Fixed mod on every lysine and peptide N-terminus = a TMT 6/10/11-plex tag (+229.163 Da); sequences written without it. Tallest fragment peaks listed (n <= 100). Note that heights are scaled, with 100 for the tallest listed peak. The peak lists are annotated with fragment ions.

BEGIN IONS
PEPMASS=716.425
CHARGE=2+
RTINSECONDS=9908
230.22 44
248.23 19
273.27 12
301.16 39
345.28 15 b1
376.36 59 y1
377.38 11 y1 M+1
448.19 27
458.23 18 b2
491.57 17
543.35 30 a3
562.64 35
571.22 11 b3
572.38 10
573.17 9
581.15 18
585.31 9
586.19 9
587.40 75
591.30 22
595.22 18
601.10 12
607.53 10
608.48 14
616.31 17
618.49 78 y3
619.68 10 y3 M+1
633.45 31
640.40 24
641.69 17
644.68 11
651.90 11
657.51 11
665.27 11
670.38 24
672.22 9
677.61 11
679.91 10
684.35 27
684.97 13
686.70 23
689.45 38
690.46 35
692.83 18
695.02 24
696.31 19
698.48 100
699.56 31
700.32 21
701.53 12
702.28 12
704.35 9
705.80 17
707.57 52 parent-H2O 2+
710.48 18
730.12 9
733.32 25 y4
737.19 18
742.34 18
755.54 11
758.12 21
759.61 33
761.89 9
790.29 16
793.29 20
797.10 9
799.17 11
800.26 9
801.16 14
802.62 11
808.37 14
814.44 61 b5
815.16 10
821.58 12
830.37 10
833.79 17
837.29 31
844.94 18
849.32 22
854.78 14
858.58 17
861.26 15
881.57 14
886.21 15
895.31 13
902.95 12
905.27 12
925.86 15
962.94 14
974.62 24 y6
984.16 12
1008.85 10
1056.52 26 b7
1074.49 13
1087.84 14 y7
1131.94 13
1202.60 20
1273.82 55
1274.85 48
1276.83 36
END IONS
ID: DLLQDLEK (50%); else DILQDLEK (50%)
I/L variants: identical fragment masses.
Neutral mass: 1430.835 Da

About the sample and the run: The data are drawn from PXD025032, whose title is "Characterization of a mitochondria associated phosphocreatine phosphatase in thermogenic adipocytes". The sample was prepared from Mus musculus. Digestion was done with trypsin. The fragmentation method was CID, and the measurements were made on Orbitrap Fusion Lumos. MS2 resolution: low (0.5 m/z tolerance).